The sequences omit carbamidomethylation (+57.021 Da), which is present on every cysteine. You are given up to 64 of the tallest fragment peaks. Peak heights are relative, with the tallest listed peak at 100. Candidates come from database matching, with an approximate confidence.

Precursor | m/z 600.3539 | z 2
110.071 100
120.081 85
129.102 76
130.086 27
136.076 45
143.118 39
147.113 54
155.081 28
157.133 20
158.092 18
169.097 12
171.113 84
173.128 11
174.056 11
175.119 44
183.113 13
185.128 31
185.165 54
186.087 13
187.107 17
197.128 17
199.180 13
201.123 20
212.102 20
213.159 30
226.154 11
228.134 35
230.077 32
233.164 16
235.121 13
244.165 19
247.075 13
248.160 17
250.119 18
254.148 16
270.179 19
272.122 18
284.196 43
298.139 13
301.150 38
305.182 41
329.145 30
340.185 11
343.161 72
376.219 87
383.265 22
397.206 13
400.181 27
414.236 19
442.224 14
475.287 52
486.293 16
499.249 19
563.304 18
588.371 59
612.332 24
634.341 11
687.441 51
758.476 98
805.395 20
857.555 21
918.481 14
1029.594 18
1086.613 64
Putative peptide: IGGDVAVLVAGTK, firm, 99%
Elemental formula: C53H94N14O17; Cleavages seen: 12 of 12; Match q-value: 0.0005; Observed mass: 1198.693 Da
Identified fragments: 147.113 y1, 248.160 y2, 305.182 y3, 376.219 y4, 475.287 y5, 588.371 y6, 687.441 y7, 758.476 y8, 1029.594 y11, 1086.613 y12, 171.113 b2, 228.134 b3, 343.161 b4, 612.332 b7, 129.102 y1-18, 130.086 y1-17, 143.118 a2, 185.165 internal VL-28, 213.159 internal VL, 230.077 internal GGD, 270.179 internal VAV, 272.122 internal GDV, 284.196 internal AVL, 329.145 internal GGDV, 383.265 internal VAVL

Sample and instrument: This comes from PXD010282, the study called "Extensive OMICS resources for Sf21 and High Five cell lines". Species in the dataset: Spodoptera frugiperda and Trichoplusia ni. Recorded for this sample: strain: Sf21; material: cells; extract: tryptic peptides, high pH reversed-phase prefractionated; method: MaxQuant Andromeda peak list, HCD FTMS. Protease: trypsin. Fragment m/z values are singly charged equivalents where a charge could be assigned, and as recorded otherwise.